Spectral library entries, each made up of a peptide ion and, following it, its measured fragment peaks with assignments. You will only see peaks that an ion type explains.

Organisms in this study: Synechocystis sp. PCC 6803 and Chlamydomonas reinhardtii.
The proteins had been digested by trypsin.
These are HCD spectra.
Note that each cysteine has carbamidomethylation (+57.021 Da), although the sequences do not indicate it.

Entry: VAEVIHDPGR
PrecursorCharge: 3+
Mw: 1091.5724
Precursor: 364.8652
mz_array: [143.12, 173.09, 175.12, 201.09, 253.09, 291.14, 300.15, 329.19, 347.68, 397.22, 444.22, 497.26, 581.28, 694.36]
intensity_array: [25, 15, 10, 38, 19, 50, 21, 100, 10, 10, 19, 11, 47, 21]
annotation: ["a2", "int(AE-CO)", "y1", "int(AE)", "int(HD)", "y5(2+)", "b3", "y3", "y6(2+)", "y7(2+)", "y4", "y9(2+)", "y5", "y6"]
Chance of being right: 0.99

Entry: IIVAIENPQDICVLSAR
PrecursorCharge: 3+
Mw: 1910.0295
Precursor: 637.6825
mz_array: [175.12, 185.13, 199.18, 226.12, 227.17, 333.19, 341.14, 397.28, 446.27, 545.34, 579.80, 705.37, 818.45, 933.48, 1158.59]
intensity_array: [22, 15, 86, 40, 73, 37, 21, 36, 57, 33, 31, 100, 38, 92, 44]
annotation: ["y1", "int(AI)", "a2", "int(PQ)", "b2", "y3", "int(ENP)", "b4", "y4", "y5", "y10(2+)", "y6", "y7", "y8", "y10"]
Chance of being right: 0.99

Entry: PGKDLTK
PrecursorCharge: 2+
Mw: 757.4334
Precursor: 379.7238
mz_array: [127.09, 129.10, 130.09, 147.11, 155.08, 186.12, 230.15, 248.16, 283.18, 301.15, 331.20, 361.24, 370.72, 398.20, 414.23, 458.26, 476.27, 483.29, 511.29, 594.33, 604.37, 612.33, 643.38, 661.39]
intensity_array: [11, 51, 32, 38, 10, 8, 5, 12, 9, 8, 3, 15, 8, 19, 12, 6, 14, 4, 11, 5, 16, 11, 14, 100]
annotation: ["a2", "y1-H2O", "y1-NH3", "y1", "b2", "int(GK)", "y2-H2O", "y2", "b3", "int(GKD)", "y6(2+)", "y3", "parent-H2O(2+)", "b4", "int(GKDL)", "y4-H2O", "y4", "a5", "b5", "b6-H2O", "y5", "b6", "y6-H2O", "y6"]
Chance of being right: 0.99

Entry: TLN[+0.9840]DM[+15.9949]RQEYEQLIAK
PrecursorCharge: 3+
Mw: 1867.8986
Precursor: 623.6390
mz_array: [129.10, 130.09, 136.08, 147.11, 187.14, 197.13, 200.14, 201.12, 215.14, 218.15, 242.15, 293.11, 331.23, 444.32, 534.20, 572.38, 639.34, 640.27, 680.86, 701.42, 712.86, 738.38, 770.37, 795.89, 818.88, 827.89, 852.43, 864.48, 884.43, 1297.53]
intensity_array: [8, 5, 3, 10, 100, 1, 3, 1, 12, 17, 1, 1, 5, 3, 1, 1, 2, 1, 11, 3, 8, 5, 5, 26, 2, 27, 3, 2, 5, 1]
annotation: ["y1-H2O", "y1-NH3", "Imm-Y", "y1", "a2", "b2-H2O", "y2-H2O", "y2-NH3", "b2", "y2", "int(QL)", "int(EY)", "y3", "y4", "int(N[+0.9840]DM[+15.9949]R)", "y5", "y10(2+)", "b10-H2O(2+)", "y11-CH4SO(2+)", "y6", "y11(2+)", "y12-CH4SO(2+)", "y12(2+)", "y13-CH4SO(2+)", "y13-H2O(2+)", "y13(2+)", "y14-CH4SO(2+)", "y7", "y14(2+)", "b10"]
Chance of being right: 0.99